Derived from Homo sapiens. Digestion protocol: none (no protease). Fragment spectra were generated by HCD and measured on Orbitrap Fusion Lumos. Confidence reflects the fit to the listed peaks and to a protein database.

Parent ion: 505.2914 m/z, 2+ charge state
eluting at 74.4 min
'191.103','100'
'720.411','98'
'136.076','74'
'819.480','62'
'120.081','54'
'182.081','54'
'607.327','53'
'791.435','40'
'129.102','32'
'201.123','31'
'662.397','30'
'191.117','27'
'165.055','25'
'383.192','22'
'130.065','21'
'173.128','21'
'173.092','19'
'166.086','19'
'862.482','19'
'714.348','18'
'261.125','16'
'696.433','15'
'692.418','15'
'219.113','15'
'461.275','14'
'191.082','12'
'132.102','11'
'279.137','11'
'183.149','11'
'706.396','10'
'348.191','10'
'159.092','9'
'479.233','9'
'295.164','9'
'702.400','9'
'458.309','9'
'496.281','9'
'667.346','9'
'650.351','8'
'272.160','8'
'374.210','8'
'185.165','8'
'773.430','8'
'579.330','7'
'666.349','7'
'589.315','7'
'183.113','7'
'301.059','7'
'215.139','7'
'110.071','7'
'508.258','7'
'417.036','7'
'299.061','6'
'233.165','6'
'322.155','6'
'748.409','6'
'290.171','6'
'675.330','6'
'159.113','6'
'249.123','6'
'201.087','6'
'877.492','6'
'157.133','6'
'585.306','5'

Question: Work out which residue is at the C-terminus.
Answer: The residue is alanine (A).

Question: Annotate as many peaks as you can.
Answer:
- 191.103: y2
- 290.171: y3
- 508.258: b4
- 607.327: b5
- 720.411: b6
- 819.480: b7
- 173.092: y2-H2O
- 272.160: y3-H2O
- 589.315: b5-H2O
- 295.164: b5-H2O²⁺
- 702.400: b6-H2O
- 579.330: a5
- 692.418: a6
- 496.281: precursor-H2O²⁺
- 348.191: internal TFV
- 461.275: internal TFVI
- 479.233: internal MTFV
- 120.081: immonium F

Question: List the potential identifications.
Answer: KMTFVIVTA, 0.98

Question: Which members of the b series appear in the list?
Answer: b4, b5, b6 and b7.